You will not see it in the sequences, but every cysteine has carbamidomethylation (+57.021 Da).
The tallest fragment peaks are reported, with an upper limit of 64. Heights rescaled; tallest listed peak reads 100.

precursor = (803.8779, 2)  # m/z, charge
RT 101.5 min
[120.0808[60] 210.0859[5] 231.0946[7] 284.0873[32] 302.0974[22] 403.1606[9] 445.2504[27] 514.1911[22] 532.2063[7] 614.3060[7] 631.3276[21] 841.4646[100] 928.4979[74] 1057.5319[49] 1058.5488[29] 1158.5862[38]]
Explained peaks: 120.0808 imm. F; 231.0946 int(TE); 284.0873 b3-H2O; 302.0974 b3; 445.2504 y4; 532.2063 b5-H2O; 614.3060 y5-NH3; 631.3276 y5; 841.4646 y7; 928.4979 y8; 1057.5319 y9; 1158.5862 y10
Leading candidate: EGDFTESPLWGNVR
Est. probability: 99%
Molecular formula: C71H103N19O24; Precursor mass error: -0.7 ppm; Intensity explained: 87%; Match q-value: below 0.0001; Protein match: Uncharacterized protein (CHLRE_16g665200v5, A8JF88); Location: 173-186; Precursor neutral mass: 1605.741 Da; Residues whose order the peaks leave open: E1-D3, P8-L9, G11-R14

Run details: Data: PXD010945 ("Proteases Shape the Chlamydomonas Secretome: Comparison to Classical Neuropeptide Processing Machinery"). Material from Chlamydomonas reinhardtii was analysed. Soluble mating secretome separated by SDS-PAGE, gel slices in-gel digested with trypsin; nanoUPLC C18 reversed-phase, 3-35% acetonitrile gradient, Orbitrap Fusion DDA; Mascot search. Recorded for this sample: material: soluble secretome of mating gametes; extract: SDS-PAGE gel slice, tryptic digest. enzyme=trypsin. Note that the instrument was Orbitrap Fusion.